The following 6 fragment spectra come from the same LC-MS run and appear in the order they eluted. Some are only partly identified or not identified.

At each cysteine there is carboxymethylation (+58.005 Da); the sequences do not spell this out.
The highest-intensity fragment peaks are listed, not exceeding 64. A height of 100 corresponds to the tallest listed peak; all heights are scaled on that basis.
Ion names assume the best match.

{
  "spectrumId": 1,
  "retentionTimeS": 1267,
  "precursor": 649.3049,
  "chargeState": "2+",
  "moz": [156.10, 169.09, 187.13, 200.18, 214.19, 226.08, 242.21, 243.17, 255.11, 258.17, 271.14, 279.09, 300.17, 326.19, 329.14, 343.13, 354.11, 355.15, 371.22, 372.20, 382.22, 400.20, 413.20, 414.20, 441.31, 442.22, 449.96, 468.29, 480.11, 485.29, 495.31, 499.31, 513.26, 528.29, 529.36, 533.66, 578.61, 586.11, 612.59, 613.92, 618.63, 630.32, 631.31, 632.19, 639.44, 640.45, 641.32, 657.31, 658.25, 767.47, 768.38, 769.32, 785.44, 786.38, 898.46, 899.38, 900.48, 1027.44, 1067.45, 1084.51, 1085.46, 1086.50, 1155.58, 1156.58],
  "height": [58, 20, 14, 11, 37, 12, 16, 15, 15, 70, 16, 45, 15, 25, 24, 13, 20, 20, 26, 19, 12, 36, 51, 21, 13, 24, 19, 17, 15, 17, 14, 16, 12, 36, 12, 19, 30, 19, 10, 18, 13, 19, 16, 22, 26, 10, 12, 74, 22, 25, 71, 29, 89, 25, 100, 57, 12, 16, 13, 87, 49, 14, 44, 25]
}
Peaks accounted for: y1 156.10, b3 214.19, b4 271.14, y3 326.19, y6++ 329.14, b5-H2O 382.22, b5 400.20, y4 413.20, y8++ 449.96, a6 485.29, b6-H2O 495.31, b6 513.26, y5 528.29, y5 iso1 529.36, y11++ 578.61, y12++ 613.92, b7 641.32, y6 657.31, y6 iso1 658.25, y7-NH3 768.38, y7-NH3 iso1 769.32, y7 785.44, y7 iso1 786.38, y8 898.46, y8 iso1 899.38, y9 1027.44, y10-NH3 1067.45, y10 1084.51, y10 iso1 1085.46, y11 1155.58, y11 iso1 1156.58
Sequences that fit: {"AAAGELQEDSGLH": "99%"}
From protein: EF hand domain containing 2 (Efhd2, Q8C845)
Protein positions: 160-172

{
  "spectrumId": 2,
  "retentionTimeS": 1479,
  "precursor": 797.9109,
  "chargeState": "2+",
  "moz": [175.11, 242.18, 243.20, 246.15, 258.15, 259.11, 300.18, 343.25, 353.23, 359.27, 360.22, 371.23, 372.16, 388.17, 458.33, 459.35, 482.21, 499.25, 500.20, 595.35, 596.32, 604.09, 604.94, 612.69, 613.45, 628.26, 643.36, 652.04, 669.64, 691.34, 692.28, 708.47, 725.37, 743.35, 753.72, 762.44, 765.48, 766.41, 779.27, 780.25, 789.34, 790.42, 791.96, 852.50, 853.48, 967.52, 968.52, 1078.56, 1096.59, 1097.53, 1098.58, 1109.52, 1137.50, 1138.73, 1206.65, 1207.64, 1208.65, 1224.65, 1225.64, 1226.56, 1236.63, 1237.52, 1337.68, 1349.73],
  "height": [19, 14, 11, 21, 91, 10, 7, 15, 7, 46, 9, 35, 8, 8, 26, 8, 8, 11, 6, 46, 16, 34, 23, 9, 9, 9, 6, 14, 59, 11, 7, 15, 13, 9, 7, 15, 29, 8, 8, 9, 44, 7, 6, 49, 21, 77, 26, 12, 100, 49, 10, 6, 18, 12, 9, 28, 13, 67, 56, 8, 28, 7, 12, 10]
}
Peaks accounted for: y1 175.11, y2 246.15, b3 258.15, a4 343.25, b4-H2O 353.23, y3 359.27, y3 iso1 360.22, b4 371.23, b4 iso1 372.16, y4 458.33, y4 iso1 459.35, b5-NH3 482.21, b5 499.25, y5 595.35, y5 iso1 596.32, b6 628.26, y12++ 669.64, y6-NH3 691.34, y6 708.47, b7 743.35, y14++ 762.44, y7 765.48, y7 iso1 766.41, parent-H2O++ 789.34, y8 852.50, y8 iso1 853.48, y9 967.52, y9 iso1 968.52, y10-H2O 1078.56, y10 1096.59, y10 iso1 1097.53, a11 1109.52, b11 1137.50, y11-H2O 1206.65, y11-NH3 1207.64, y11-NH3 iso1 1208.65, y11 1224.65, y11 iso1 1225.64, b12 1236.63, b12 iso1 1237.52, y12 1337.68, b13 1349.73
Sequences that fit: {"AGELQEDSGLHVLAR": "99%"}
From protein: EF hand domain containing 2 (Efhd2, Q8C845)
Protein positions: 162-176

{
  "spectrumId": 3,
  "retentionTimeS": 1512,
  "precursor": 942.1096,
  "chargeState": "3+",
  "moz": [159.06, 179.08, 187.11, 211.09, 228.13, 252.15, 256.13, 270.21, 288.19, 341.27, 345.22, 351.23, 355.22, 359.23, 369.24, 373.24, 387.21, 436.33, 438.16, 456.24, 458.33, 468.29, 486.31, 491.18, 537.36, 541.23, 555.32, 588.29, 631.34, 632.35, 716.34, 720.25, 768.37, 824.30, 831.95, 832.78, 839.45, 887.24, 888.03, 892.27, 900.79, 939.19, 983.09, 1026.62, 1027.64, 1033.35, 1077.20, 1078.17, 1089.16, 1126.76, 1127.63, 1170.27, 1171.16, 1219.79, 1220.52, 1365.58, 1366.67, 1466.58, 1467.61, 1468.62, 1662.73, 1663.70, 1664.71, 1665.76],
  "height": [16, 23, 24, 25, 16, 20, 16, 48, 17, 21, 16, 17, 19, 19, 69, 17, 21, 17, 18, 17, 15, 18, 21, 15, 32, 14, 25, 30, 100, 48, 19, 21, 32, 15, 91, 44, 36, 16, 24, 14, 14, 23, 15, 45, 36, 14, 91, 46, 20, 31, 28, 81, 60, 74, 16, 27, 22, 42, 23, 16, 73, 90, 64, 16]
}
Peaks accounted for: a2 159.06, b2 187.11, y15++ 824.30, b25+++ 839.45, b17++ 892.27
Sequences that fit: {"VSGSPSSGFRSQSW(+31.99)SRGSPSTVSSSYK": "30%", "something else": "70%"}

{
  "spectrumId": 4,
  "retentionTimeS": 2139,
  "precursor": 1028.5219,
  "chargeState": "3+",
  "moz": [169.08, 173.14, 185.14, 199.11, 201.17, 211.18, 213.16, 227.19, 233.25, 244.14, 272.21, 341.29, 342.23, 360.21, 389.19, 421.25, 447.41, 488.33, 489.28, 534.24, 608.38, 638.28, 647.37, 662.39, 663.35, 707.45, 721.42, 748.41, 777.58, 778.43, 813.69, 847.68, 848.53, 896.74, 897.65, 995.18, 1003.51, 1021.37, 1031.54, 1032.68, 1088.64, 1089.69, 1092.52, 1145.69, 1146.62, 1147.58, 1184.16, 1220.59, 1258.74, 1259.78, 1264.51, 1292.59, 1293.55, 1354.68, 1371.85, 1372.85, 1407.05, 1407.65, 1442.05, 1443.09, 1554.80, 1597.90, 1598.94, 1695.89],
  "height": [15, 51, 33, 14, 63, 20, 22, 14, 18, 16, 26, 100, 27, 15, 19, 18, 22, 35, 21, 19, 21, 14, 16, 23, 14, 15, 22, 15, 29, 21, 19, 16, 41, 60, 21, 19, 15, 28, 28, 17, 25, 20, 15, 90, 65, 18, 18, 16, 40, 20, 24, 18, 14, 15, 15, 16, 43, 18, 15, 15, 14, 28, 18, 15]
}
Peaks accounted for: a2 173.14, b4++ 185.14, b2 201.17, y2-NH3 227.19, y2 244.14, b3 272.21, y3 341.29, y4 488.33, y6 748.41, y17++ 896.74, y28+++ 995.18, y9 1031.54, y9 iso1 1032.68, y10 1088.64, y10 iso1 1089.69, y11 1145.69, y11 iso1 1146.62, y12 1258.74, y12 iso1 1259.78, y23++ or a12 1264.51, b12 1292.59, b12 iso1 1293.55, y13 1371.85, y26++ 1407.05, y15 1597.90, y15 iso1 1598.94
Sequences that fit: {"TVAPSTCSKPTCPPPELLGGPSVFIFPPK": "99%"}

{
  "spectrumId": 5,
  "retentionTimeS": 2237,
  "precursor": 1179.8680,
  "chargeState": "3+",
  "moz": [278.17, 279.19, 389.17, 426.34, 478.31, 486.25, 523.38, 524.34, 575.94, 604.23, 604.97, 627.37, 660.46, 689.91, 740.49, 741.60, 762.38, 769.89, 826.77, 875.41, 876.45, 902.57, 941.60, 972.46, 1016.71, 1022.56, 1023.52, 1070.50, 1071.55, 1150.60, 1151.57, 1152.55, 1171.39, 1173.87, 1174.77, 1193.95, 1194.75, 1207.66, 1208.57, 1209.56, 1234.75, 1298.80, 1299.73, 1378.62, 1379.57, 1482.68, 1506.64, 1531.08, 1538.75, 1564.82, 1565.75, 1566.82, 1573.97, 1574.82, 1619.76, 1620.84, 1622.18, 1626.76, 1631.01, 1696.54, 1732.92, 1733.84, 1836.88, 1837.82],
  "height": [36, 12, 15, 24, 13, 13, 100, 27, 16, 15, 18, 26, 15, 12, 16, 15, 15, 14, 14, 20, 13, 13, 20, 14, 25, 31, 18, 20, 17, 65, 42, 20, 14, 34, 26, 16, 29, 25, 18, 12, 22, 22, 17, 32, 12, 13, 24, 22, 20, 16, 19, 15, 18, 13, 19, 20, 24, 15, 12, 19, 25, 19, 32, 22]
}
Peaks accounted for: y2 278.17, y4 478.31, b6 762.38, y13++ 769.89, b7 875.41, b7 iso1 876.45, y8 941.60, b8 1022.56, b8 iso1 1023.52, y9 1070.50, parent-H2O+++ 1173.87, y21++ 1193.95, y10 1207.66, y10 iso1 1208.57, b21++ 1234.75, b12 1482.68, b26++ 1531.08, y13 1538.75, b28++ 1631.01, b29++ 1696.54
Sequences that fit: {"FRCPEALFQ(+0.98)PSFLGMESCGIHETTFNSIMK": "45%", "FRCPEALFQPSFLGMESCGIHETTFN(+0.98)SIMK": "40%", "something else": "15%"}

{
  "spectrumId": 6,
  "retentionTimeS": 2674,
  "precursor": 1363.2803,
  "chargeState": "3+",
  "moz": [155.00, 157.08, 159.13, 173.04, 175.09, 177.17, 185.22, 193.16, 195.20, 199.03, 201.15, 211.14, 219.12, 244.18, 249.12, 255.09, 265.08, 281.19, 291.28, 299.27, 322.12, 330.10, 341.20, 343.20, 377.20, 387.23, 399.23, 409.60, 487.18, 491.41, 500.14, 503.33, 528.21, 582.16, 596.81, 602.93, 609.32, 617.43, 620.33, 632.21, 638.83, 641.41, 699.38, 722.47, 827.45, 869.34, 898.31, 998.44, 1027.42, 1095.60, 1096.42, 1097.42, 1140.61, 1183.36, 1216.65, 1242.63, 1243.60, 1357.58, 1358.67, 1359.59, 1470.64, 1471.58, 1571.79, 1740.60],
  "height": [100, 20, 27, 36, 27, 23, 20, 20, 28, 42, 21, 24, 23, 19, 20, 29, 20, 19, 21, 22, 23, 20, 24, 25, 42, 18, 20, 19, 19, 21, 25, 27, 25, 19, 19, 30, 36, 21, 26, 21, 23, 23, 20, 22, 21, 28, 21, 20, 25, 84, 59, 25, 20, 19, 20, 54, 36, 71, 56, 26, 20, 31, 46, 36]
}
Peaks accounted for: y1-H2O 157.08, a2 173.04, y1 175.09, b2 201.15, b6++ 299.27, y3 377.20, b5 or y8++ 500.14, y5 609.32, y6 722.47, b8 827.45, y7 869.34, b9 898.31, y8 998.44, b10 1027.42, y9 1095.60, y9 iso1 1096.42, b11 1140.61, y10 1242.63, y10 iso1 1243.60, y11 1357.58, y11 iso1 1358.67, y12 1470.64, y13 1571.79
Sequences that fit: {"SLGQNPTEAELQDM(+15.99)INEVDADGN(+0.98)GTIDFPEFLTMMAR selected as M+1": "75%", "SLGQNPTEAELQ(+0.98)DM(+15.99)INEVDADGNGTIDFPEFLTMMAR selected as M+1": "10%", "something else": "15%"}

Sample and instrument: The digesting enzyme was trypsin. Precursors were fragmented using HCD; instrument: Orbitrap Fusion Lumos. The fragment scans are low resolution (about ±0.5 m/z).